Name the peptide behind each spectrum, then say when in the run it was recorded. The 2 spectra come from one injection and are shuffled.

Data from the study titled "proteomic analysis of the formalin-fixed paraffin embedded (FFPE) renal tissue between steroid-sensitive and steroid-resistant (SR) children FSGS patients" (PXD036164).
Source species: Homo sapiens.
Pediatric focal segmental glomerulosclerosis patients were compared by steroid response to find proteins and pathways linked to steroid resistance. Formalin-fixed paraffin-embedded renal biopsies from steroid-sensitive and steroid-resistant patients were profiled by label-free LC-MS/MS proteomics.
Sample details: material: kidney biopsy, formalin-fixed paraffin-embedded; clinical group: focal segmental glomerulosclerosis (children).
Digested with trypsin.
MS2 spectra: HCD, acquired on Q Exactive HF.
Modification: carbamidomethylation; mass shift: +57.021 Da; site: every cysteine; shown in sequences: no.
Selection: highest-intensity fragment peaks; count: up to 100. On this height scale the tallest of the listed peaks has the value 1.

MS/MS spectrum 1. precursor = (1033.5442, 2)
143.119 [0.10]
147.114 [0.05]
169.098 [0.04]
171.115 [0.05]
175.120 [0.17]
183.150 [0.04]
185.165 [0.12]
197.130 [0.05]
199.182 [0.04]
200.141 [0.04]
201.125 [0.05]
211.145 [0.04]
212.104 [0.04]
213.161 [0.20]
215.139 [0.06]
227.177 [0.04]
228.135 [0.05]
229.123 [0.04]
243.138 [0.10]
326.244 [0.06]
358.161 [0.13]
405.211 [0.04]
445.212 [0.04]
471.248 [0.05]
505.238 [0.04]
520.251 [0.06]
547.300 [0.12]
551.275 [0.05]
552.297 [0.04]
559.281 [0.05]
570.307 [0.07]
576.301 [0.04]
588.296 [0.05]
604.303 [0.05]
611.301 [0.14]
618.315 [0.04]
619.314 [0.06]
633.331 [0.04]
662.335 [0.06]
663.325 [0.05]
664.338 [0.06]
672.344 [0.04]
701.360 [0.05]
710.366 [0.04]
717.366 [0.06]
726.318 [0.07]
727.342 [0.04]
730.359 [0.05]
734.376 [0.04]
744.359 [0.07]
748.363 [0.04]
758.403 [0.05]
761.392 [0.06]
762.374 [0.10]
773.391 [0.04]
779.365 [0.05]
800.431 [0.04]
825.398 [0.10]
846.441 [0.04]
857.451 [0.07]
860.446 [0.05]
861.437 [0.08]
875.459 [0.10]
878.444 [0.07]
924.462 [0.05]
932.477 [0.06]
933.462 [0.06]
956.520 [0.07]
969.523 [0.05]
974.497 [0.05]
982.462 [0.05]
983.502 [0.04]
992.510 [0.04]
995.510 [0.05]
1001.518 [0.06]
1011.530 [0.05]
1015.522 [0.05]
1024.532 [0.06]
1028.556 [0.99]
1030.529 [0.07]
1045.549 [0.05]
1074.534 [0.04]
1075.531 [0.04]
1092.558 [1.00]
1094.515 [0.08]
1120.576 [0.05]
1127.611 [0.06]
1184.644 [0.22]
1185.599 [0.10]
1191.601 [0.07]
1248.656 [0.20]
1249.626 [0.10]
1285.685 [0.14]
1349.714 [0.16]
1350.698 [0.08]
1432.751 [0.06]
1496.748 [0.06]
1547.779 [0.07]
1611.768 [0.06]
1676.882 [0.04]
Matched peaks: {"y1": 175.120, "y5": 611.301, "y6": 726.318, "y7": 825.398, "y8": 924.462, "y9": 995.510, "y10": 1092.558, "y11": 1191.601, "y12": 1248.656, "y13": 1349.714, "y14": 1496.748, "y15": 1611.768, "b2": 213.161, "b3": 326.244, "b5": 570.307, "b8": 875.459, "y5-CH4SO": 547.300, "y10-CH4SO": 1028.556, "y10-H2O": 1074.534, "y10-NH3": 1075.531, "y12-CH4SO": 1184.644, "b5-H2O": 552.297, "b7-H2O": 800.431, "b8-H2O": 857.451, "b9-H2O": 956.520, "a2": 185.165, "precursor-H2O^2+": 1024.532, "int(LQ[Deamidated]D)": 358.161, "int(ILQ[Deamidated]D)": 471.248}
Proposed peptide: VILQ[Deamidated]DFTGVPAVVDFAAM[Oxidation]R
Probability: 0.98
Retention time: 69.4 min

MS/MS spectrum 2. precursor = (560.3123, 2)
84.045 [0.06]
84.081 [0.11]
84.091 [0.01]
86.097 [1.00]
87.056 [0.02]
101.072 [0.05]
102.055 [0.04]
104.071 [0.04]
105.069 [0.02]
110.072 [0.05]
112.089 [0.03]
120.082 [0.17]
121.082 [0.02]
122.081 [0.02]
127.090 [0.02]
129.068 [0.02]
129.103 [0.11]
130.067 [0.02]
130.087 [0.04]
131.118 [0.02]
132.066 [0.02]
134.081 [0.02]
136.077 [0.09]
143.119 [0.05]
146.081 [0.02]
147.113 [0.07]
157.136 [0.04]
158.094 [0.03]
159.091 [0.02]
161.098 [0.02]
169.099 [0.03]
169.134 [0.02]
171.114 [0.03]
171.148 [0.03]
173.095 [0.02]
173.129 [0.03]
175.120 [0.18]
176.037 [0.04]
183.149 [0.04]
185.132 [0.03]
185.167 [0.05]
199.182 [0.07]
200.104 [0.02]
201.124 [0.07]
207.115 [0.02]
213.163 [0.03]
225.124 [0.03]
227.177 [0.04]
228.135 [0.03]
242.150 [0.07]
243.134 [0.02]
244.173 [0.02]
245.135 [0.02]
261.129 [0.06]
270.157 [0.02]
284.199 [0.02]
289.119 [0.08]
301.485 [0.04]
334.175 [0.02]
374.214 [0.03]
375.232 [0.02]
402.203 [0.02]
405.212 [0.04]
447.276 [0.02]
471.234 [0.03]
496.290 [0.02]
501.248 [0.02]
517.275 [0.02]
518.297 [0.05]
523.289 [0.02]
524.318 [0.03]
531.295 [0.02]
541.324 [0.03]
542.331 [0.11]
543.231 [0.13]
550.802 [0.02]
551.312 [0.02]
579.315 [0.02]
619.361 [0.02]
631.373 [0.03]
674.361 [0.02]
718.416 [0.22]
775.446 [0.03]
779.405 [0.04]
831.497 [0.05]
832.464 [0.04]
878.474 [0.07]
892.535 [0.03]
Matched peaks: {"y1": 175.120, "y3": 405.212, "y4": 518.297, "y5": 631.373, "y6": 718.416, "y7": 831.497, "b1": 176.037, "b2": 289.119, "b3": 402.203, "y1-NH3": 158.094, "b2-CH4SO": 225.124, "b4-H2O": 471.234, "a2": 261.129, "a3": 374.214, "precursor-H2O^2+": 551.312, "int(IS-CO)": 173.129, "int(LI-CO)": 199.182, "int(IS)": 201.124, "int(LI)": 227.177, "immonium E-H2O": 84.045, "immonium L/I": 86.097, "immonium E": 102.055, "immonium R-NH3": 112.089}
Proposed peptide: [Formyl]-M[Oxidation]LISILTER
Probability: 0.90
Retention time: 64.9 min